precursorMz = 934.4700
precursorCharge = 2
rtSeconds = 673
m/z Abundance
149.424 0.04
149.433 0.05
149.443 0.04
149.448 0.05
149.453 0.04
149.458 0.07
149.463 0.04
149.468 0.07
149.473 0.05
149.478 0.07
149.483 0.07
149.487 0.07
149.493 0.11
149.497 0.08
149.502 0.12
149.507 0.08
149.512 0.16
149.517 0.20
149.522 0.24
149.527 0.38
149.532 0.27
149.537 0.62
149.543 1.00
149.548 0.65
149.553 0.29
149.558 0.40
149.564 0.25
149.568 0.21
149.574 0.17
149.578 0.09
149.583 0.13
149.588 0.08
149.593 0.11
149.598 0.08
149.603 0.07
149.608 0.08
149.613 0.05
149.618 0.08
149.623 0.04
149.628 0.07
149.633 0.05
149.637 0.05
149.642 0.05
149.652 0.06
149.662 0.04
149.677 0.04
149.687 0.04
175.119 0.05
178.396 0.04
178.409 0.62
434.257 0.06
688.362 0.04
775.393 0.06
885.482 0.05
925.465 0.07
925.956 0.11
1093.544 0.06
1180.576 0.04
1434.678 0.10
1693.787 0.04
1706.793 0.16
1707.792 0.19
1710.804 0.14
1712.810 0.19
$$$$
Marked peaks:
- y1+, 175.12
- b1+, 434.26
- y6+, 688.36
- y7+, 775.39
- prec-H2O++, 925.47
- prec-NH3++, 925.96
- b8+, 1093.54
- b9+, 1180.58
- y14+, 1434.68
Best hit: (tmtpro)-ESSANNSVSPSESLR
Confidence: 90%
PTMs: a TMTpro tag on the N-terminus
Formula: C69[13C]7H127N21[15N]2O31
Theoretical neutral mass: 1866.9244 Da
Backbone bonds with an ion: 4 of 14
Source protein: Transducin-like enhancer protein 3 (TLE3, Q04726)
Location: 195-209
Observed mass: 1866.925 Da
Order not fixed by the main ion series: S2-V8, P10-L14

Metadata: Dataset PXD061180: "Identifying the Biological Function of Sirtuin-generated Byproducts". The sample was taken from Homo sapiens. Sample conditions: strain: HCT116; material: cell lysate; extract: soluble fraction after 48-58 °C heat gradient; multiplexed treatments: water control, O-acetyl-ADP-ribose, ADP-ribose, nicotinamide, NAD, AMP (1 mM each). Proteolysis was carried out with trypsin. The mass spectrometer used was Orbitrap Fusion Lumos, with HCD as the fragmentation method.